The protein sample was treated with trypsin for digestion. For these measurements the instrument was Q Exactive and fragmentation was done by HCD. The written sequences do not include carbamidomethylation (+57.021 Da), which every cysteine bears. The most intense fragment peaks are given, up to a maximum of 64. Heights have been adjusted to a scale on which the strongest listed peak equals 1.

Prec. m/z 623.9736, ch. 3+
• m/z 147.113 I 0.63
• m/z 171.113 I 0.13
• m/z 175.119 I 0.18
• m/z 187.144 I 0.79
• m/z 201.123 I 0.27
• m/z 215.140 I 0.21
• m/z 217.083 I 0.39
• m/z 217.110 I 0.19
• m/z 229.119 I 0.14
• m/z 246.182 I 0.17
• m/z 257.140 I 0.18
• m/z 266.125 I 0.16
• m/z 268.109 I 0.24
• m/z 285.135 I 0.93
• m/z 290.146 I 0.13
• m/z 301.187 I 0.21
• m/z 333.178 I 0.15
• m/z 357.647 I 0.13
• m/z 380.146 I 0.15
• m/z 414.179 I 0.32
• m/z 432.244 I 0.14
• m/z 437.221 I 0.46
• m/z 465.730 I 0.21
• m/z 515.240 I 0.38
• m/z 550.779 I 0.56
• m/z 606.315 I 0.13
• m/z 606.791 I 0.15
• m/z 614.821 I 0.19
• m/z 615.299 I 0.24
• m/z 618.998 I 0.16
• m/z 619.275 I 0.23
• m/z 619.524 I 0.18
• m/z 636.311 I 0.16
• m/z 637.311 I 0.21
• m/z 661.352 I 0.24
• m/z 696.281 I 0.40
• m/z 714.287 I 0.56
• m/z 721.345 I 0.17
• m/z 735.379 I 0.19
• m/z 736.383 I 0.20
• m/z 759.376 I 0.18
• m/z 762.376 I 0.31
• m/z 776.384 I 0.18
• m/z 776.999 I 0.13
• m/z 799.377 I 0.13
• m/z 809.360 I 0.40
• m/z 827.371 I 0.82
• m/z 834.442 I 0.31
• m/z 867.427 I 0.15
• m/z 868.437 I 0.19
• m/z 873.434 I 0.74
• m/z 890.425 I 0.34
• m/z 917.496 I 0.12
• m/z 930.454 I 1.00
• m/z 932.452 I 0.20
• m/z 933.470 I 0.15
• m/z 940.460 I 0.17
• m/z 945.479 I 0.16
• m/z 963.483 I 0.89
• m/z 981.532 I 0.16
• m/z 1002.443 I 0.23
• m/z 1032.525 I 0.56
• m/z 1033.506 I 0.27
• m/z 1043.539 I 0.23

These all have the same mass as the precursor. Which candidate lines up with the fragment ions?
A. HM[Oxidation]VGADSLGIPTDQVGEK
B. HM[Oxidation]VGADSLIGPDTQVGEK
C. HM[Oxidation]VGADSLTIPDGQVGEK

Candidate B. Looking at matched b and y ions, we get 10 for A, 14 for B and 7 for C.

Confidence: 99%
Matched peaks:
* 147.11 = y1+
* 333.18 = y3+
* 357.65 = b7++
* 432.24 = y4+
* 437.22 = y8++
* 465.73 = y9++
* 661.35 = y6+
* 696.28 = b7-H2O+
* 714.29 = b7+
* 776.38 = y7+
* 799.38 = a8+
* 809.36 = b8-H2O+
* 827.37 = b8+
* 873.43 = y8+
* 930.45 = y9+
* 940.46 = b9+
* 1043.54 = y10+